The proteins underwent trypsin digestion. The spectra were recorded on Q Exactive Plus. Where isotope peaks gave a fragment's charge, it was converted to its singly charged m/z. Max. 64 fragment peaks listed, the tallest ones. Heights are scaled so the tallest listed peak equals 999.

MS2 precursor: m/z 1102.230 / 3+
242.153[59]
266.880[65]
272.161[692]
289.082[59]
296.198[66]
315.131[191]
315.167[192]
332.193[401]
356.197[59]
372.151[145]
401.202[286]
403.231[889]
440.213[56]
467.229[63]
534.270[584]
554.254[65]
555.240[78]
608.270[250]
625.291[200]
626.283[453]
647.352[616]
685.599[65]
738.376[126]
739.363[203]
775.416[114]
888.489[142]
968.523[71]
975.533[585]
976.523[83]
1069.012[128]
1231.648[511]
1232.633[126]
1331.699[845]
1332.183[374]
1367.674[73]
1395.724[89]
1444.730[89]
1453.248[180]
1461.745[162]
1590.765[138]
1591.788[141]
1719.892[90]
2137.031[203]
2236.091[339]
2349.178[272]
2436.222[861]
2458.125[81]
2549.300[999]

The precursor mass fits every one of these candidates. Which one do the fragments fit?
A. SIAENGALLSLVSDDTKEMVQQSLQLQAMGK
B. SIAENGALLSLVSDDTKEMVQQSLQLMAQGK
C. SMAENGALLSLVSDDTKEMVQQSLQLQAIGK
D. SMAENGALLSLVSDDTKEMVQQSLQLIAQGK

B - SIAENGALLSLVSDDTKEMVQQSLQLMAQGK.

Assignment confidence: 99%
Labelled peaks: int. LQ (242.153), b3 (272.161), int. AEN (315.131), y3-NH3 (315.167), y3 (332.193), int. AENG (372.151), b4 (401.202), y4 (403.231), y5 (534.270), b6-H2O (554.254), b6-NH3 (555.240), b7-H2O (625.291), b7-NH3 (626.283), y6 (647.352), b8-H2O (738.376), b8-NH3 (739.363), y7 (775.416), y8 (888.489), y9 (975.533), y19++ (1069.012), y11 (1231.648), y24++ (1331.699), y26++ (1395.724), y13-NH3 (1444.730), y13 (1461.745), y19 (2137.031), y20 (2236.091), y21 (2349.178), y22 (2436.222), y23 (2549.300)